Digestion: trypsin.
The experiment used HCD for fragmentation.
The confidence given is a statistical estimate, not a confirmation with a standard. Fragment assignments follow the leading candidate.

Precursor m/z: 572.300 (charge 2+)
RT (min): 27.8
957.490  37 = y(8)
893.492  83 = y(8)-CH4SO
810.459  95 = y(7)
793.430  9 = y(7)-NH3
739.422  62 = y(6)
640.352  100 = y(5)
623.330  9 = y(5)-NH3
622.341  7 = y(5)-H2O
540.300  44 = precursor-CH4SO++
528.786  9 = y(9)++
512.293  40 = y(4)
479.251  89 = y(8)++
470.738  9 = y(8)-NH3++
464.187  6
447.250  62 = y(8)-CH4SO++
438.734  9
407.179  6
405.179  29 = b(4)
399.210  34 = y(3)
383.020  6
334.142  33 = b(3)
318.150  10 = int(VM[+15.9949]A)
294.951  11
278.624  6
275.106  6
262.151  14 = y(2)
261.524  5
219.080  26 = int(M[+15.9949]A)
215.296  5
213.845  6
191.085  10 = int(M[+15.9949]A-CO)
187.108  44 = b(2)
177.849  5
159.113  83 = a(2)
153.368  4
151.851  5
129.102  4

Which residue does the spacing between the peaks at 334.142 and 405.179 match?
Between the peaks lies a gap of 71.037, matching alanine (A), for which the residue mass is 71.037.

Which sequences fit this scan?
SVM[+15.9949]AVQLHSR
Confidence: 99%
Other contenders: nothing close

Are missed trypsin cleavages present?
Missed cleavages: none.

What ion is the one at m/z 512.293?
Peak at m/z 512.293, assigned y(4): the last 4 residues (LHSR), charge 1+.

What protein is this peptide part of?
Lysophosphatidic acid receptor 2 (LPAR2, Q9HBW0), residues 129 to 138.